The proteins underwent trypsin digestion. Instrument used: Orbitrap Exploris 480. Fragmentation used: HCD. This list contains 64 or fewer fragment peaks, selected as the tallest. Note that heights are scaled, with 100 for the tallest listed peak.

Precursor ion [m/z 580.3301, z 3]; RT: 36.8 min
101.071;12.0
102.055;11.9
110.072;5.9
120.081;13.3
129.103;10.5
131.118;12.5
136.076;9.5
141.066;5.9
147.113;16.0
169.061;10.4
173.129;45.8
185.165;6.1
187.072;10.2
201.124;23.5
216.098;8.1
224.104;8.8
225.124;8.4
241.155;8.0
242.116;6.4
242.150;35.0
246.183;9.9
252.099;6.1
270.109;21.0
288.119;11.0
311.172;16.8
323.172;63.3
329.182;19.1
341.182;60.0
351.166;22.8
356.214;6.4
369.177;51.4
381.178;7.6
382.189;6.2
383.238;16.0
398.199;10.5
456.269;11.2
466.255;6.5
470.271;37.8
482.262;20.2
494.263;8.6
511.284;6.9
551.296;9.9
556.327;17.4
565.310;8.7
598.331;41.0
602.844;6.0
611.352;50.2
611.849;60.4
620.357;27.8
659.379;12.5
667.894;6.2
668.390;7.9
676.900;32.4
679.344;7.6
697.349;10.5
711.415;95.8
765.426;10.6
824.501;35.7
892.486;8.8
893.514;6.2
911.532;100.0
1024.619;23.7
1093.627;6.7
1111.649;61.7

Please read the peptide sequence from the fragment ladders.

Neutral mass 1737.968 Da (precursor m/z 580.3301, 3+).

y series, C-terminal residue first, counted from water plus a proton (19.018):
y1 147.113: +128.095 = K
y2 246.183: +99.070 = V
y3 383.238: +137.055 = H
y4 470.271: +87.033 = S
y5 598.331: +128.060 = Q
y6 711.415: +113.084 = L/I
y7 824.501: +113.086 = L/I
y8 911.532: +87.031 = S
y9 1024.619: +113.087 = L/I
y10 1111.649: +87.030 = S
Step from the last y ion to MH+: 627.33 = a gap of unknown composition

b series, N-terminal residue first, counted from a proton (1.007):
b(n) 187.072: +186.065 = a gap that fits W, or A + D, or E + G (order open)
b(n) 288.119: +101.047 = T

Joining the ladders at b 288.119 and y 1111.649: 340.22 = a gap of unknown composition

Reading, N- to C-terminus: <gap 186.065>T<gap 340.22>SLSLLQSHVK (unresolved stretches are given as masses). L stands for leucine or isoleucine, which have the same mass.

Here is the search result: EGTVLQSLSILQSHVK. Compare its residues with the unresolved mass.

EG accounts for the 186.065 gap (calc. 186.064).
VLQ accounts for the 340.22 gap (calc. 340.211).
Whole peptide: calculated 1737.962 Da, measured 1737.968.

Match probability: 99%
Interpreted peaks: 101.071 (imm. Q), 102.055 (a1+), 110.072 (imm. H), 129.103 (y1-H2O+), 147.113 (y1+), 169.061 (b2-H2O+), 173.129 (internal-TV-CO), 187.072 (b2+), 201.124 (internal-TV), 216.098 (internal-QS), 242.150 (internal-LQ), 246.183 (y2+), 270.109 (b3-H2O+), 288.119 (b3+), 311.172 (internal-LQS-H2O), 329.182 (internal-LQS), 356.214 (y6++), 369.177 (b4-H2O+), 383.238 (y3+), 456.269 (y8++), 470.271 (y4+), 482.262 (b5-H2O+), 556.327 (y10++), 598.331 (y5+), 611.352 (y11-H2O++), 611.849 (y11-NH3++), 620.357 (y11++), 667.894 (y12-H2O++), 668.390 (y12-NH3++), 676.900 (y12++), 697.349 (b7-H2O+), 711.415 (y6+), 824.501 (y7+), 893.514 (y8-H2O+), 911.532 (y8+), 1024.619 (y9+), 1093.627 (y10-H2O+), 1111.649 (y10+)